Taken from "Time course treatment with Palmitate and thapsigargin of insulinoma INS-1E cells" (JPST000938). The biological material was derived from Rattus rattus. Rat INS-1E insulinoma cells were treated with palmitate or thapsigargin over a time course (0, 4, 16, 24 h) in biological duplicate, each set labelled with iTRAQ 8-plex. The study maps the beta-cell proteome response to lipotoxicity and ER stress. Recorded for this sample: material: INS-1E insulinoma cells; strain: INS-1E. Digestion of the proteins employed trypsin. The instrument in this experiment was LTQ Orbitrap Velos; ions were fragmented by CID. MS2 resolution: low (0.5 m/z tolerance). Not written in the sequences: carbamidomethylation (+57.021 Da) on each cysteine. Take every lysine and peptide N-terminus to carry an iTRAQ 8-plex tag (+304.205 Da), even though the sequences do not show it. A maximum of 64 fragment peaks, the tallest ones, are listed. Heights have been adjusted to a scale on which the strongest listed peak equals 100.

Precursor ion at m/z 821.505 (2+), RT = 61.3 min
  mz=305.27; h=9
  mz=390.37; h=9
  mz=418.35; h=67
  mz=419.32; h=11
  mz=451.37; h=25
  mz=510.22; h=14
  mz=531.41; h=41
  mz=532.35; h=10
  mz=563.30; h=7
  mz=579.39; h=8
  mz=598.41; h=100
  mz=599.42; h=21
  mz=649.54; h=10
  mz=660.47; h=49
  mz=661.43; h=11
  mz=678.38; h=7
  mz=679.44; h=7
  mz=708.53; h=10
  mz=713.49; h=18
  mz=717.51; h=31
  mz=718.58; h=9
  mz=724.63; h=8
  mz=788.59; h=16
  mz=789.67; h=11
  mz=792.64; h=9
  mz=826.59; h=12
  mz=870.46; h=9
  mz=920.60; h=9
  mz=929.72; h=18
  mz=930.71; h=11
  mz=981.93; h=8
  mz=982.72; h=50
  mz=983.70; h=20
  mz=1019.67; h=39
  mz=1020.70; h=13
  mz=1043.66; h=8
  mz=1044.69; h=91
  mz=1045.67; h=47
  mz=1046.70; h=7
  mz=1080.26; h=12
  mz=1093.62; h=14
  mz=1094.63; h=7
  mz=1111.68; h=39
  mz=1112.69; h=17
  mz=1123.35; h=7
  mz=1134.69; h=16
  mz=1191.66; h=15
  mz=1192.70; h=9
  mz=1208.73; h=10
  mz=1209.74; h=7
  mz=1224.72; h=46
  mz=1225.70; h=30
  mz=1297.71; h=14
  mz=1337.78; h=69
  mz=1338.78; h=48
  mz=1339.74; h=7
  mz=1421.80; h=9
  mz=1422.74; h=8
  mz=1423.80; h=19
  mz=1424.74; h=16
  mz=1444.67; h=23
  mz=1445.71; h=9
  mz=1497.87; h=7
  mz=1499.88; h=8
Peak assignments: y1 +K = 451.37; y2 +F = 598.41; y3 +D = 713.49; y4 +L = 826.59; y6 +GV = 982.72; y7 +E = 1111.68; y8 +I = 1224.72; b1 +L = 418.35; b2 +I = 531.41; b3 +E = 660.47; b4 +G = 717.51; b6 +VL = 929.72; b7 +D = 1044.69; b8 +F = 1191.66; y7-18 = 1093.62; a1 = 390.37; a5 = 788.59; b1+i = 419.32; b2+i = 532.35; y2+i = 599.42; b3+i = 661.43; b4+i = 718.58; b6+i = 930.71; y6+i = 983.70; b7+i = 1045.67; y7+i = 1112.69; b8+i = 1192.70; y8+i = 1225.70
Proposed peptide: LIEGVLDFK
Chance of being right: 0.99
Formula: C63[13C]14H128N16[15N]2O20; Bond coverage: 8 of 8; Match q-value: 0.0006; Residues whose order the peaks leave open: none